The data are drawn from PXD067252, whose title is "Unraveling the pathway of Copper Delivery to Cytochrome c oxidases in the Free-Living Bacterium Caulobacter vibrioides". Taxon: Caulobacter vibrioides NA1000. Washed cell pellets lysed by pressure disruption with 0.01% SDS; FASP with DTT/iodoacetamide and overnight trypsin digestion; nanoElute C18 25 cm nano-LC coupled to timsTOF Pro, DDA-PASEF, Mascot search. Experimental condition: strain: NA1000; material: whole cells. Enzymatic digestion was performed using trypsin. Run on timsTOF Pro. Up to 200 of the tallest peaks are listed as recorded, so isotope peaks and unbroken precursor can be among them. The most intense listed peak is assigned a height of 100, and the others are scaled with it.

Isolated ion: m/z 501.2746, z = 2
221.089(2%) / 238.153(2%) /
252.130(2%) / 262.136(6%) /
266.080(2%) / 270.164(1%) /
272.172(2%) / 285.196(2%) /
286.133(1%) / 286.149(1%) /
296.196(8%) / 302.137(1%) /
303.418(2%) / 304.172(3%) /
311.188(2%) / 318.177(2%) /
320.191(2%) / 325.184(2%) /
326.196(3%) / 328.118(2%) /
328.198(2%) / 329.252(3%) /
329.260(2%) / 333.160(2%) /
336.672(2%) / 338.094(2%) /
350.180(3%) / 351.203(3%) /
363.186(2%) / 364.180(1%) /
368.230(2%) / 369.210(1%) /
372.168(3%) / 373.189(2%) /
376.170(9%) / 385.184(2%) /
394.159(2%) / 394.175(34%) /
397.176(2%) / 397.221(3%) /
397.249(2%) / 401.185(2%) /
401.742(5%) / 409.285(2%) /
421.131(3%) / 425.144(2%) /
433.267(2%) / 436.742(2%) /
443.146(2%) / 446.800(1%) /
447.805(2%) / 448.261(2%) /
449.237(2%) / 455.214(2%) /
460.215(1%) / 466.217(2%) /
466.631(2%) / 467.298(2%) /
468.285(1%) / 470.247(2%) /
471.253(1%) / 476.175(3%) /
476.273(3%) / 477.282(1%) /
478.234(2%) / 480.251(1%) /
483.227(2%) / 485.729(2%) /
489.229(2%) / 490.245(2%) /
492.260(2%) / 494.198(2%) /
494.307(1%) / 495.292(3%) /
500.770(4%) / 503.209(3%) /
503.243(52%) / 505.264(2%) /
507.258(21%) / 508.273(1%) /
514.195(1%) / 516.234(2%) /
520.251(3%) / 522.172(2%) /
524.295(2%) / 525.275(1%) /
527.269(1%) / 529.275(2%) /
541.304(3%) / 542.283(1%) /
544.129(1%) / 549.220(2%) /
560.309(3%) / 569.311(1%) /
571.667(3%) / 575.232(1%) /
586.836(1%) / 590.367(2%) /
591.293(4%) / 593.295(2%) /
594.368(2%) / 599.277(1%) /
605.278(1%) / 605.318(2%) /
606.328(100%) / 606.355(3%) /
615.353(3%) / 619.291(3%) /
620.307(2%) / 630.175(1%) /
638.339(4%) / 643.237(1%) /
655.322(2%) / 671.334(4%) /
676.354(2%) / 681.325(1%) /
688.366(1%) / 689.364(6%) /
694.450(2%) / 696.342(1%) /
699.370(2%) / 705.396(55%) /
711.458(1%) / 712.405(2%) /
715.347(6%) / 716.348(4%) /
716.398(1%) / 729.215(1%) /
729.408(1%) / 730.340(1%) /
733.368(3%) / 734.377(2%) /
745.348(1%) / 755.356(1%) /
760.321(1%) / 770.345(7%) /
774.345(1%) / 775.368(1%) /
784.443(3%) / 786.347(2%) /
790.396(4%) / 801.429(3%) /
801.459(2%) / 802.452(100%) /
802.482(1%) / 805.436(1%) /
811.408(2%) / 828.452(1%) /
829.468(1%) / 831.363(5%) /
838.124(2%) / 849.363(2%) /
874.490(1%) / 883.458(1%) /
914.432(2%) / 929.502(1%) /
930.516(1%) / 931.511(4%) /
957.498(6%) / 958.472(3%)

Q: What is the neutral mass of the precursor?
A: A neutral mass of 1000.535 Da follows from (m/z − 1.00728) × 2.

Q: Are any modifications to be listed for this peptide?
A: Affirmative: carbamidomethylation on C8.

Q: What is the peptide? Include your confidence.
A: AGAPVVLC[Carbamidomethyl]SK
Probability: 99%

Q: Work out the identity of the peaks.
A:
| m/z | ion |
|---|---|
| 394.18 | y3 |
| 507.26 | y4 |
| 606.33 | y5 |
| 705.40 | y6 |
| 802.45 | y7 |
| 495.29 | b6 |
| 688.37 | y6-NH3 |
| 784.44 | y7-H2O |
| 477.28 | b6-H2O |
| 590.37 | b7-H2O |
| 467.30 | a6 |
| 296.20 | int PVV |
| 325.18 | int GAPV |
| 373.19 | int VLC[Carbamidomethyl] |
| 569.31 | int PVVLC[Carbamidomethyl] |

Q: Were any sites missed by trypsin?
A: None present.

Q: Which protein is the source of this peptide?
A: Glycerol-3-phosphate dehydrogenase [NAD(P)+] (gpsA, P58141), residues 98 to 107.

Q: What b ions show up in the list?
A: b6.